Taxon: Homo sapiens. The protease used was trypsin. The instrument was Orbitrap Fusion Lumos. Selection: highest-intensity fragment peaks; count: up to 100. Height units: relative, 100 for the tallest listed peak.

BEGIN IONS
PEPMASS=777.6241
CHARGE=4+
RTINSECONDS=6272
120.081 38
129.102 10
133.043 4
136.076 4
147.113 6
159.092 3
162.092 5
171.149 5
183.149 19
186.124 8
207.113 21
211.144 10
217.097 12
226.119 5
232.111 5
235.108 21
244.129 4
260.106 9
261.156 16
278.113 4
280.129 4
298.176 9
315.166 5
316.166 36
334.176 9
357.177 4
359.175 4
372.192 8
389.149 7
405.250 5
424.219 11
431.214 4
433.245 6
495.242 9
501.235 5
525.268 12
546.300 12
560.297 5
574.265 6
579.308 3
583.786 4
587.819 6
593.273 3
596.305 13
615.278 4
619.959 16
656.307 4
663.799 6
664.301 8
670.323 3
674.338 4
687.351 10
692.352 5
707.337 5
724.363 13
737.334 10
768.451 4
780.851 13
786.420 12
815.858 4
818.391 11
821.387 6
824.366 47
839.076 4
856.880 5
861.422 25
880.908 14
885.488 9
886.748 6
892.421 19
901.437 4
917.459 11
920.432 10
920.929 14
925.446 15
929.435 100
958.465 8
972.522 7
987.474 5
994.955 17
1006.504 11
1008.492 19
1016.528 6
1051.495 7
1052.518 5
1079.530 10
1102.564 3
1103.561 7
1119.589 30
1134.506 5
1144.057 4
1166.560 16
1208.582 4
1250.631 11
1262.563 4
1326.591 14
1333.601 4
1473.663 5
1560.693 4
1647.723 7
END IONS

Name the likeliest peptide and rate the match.
  FSVVC[+57.0215]VEK[+57.0215]LMPLSSFC[+57.0215]SAFHQATYNK - 0.90

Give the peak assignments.
929.435,y16^2
824.366,y14^2
120.081,immonium F
316.166,b3-H2O
1119.589,b9
861.422,y7
207.113,a2
235.108,b2
183.149,int. PL-CO
1008.492,y8
892.421,y22^3
994.955,y17^2
1166.560,y10
619.959,y16^3
261.156,y2
925.446,y23^3
1326.591,y11
880.908,y15^2
920.929,y16-NH3^2
780.851,y13^2
596.305,y5
724.363,y6
525.268,y4
217.097,b2-H2O
424.219,y3
1250.631,b10
1006.504,b8
920.432,y16-H2O^2
737.334,y12^2
129.102,y1-H2O
1079.530,y9
211.144,int. PL
298.176,int. PLS
495.242,b8-NH3^2
260.106,int. VC[+57.0215]
334.176,b3
664.301,y11^2+i
958.465,y24^3
1051.495,y18^2
1647.723,y14
389.149,int. C[+57.0215]VE
574.265,int. C[+57.0215]VEK[+57.0215]
821.387,b7
663.799,y11^2
433.245,b4
147.113,y1
560.297,b9^2
1473.663,y12
987.474,y25^3
405.250,a4
232.111,int. VC[+57.0215]-CO
707.337,y6-NH3
692.352,b6
315.166,int. EK[+57.0215]
1560.693,y13
839.076,y21^3
136.076,immonium Y
244.129,y2-NH3
359.175,int. VVC[+57.0215]
583.786,y10^2
133.043,immonium C(cam)
278.113,int. YN
815.858,y14-NH3^2
431.214,y7^2
674.338,b11^2
1208.582,y20^2
1144.057,y19^2
593.273,b5
1102.564,b9-NH3